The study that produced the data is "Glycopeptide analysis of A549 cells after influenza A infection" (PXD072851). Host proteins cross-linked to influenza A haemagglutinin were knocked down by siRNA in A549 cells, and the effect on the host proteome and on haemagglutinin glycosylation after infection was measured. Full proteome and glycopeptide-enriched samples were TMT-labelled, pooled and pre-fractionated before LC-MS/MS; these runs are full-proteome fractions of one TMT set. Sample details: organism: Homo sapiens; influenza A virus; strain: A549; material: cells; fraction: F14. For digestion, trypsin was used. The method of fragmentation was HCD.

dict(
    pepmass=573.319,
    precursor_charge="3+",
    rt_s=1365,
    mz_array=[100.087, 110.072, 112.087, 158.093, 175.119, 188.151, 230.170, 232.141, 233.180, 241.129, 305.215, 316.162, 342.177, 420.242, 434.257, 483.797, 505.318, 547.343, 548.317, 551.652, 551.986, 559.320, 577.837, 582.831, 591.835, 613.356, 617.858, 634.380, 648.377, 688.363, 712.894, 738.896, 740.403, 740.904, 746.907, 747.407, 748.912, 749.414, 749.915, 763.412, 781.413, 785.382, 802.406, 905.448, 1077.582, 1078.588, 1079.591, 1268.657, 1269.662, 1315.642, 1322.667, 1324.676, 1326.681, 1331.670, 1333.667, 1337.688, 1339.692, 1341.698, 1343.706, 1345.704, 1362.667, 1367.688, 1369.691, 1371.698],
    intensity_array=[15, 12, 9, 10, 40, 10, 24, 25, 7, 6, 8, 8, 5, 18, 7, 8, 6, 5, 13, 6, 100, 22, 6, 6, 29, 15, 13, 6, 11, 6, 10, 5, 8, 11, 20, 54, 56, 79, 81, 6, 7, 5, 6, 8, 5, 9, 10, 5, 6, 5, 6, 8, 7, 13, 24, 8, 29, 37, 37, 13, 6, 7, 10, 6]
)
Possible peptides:
1) (+304.21)-DK(+304.21)NESLTM(+15.99)R: 90%
Elemental formula: C59[13C]14H126N16[15N]4O24S
Calculated monoisotopic mass: 1716.9326 Da
Protein: Nuclear mitotic apparatus protein 1 (NUMA1, Q14980)
Taxon: Homo sapiens
Precursor neutral mass: 1716.935 Da
Residues the ladder does not order: K2-N3, T7-M8
Peak labels: 551.986 [parent-CH4SO^3+], 175.119 [y(1)], 591.835 [b(5)^2+], 559.320 [y(5)-CH4SO], 420.242 [b(1)], 548.317 [b(4)^2+], 648.377 [b(6)^2+], 158.093 [y(1)-NH3], 112.087 [R-NH3 immonium], 305.215 [tag ion], 483.797 [b(3)^2+], 802.406 [y(7)-CH4SO], 763.412 [b(8)-H2O^2+], 582.831 [b(5)-H2O^2+], 688.363 [y(6)-CH4SO]